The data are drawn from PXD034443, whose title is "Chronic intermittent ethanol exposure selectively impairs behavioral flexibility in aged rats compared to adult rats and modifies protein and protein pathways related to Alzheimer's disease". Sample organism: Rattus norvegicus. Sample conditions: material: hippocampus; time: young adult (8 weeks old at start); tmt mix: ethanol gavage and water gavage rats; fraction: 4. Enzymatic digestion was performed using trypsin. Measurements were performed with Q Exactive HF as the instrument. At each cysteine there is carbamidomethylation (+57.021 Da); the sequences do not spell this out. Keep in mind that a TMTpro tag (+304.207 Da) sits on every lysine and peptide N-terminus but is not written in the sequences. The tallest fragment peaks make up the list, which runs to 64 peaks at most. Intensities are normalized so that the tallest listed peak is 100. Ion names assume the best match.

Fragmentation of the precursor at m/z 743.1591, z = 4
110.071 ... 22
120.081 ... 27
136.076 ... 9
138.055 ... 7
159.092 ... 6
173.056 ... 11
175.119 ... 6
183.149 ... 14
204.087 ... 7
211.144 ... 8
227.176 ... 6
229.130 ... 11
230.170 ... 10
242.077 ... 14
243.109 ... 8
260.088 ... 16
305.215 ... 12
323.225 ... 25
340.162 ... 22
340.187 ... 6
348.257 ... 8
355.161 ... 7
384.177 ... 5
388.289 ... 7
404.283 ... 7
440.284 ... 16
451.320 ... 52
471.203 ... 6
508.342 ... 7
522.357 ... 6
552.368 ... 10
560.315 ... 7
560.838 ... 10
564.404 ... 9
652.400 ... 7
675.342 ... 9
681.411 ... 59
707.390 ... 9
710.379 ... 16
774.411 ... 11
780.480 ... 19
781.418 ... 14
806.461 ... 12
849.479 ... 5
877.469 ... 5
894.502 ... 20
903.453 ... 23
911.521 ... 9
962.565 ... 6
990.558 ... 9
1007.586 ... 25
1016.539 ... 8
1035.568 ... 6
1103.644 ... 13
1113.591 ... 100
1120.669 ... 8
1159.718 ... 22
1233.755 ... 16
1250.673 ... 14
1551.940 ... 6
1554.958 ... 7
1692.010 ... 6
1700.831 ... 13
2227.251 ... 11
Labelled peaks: 451.320 is y1 +K, 681.411 is y3 +TE, 780.480 is y4 +V, 911.521 is y5 +M, 1250.673 is y9, 710.379 is b3 +NQY, 781.418 is b4 +A, 894.502 is b5 +L, 1007.586 is b6 +L, 1120.669 is b7 +L, 1233.755 is b8 +I, 877.469 is b5-NH3, 990.558 is b6-NH3, 1103.644 is b7-NH3, 243.109 is internal GGQ, 340.162 is internal PGGQ, 471.203 is internal PGGQM, 136.076 is Imm-Y, 305.215 is intact tag
Assignment: NQYALLLIIDEEPGGQMVTEK, probability 0.99
Elemental formula: C120[13C]14H219N27[15N]4O41S; Stretches of unproven order: N1-Y3, I9-E12, P13-Q16, T19-E20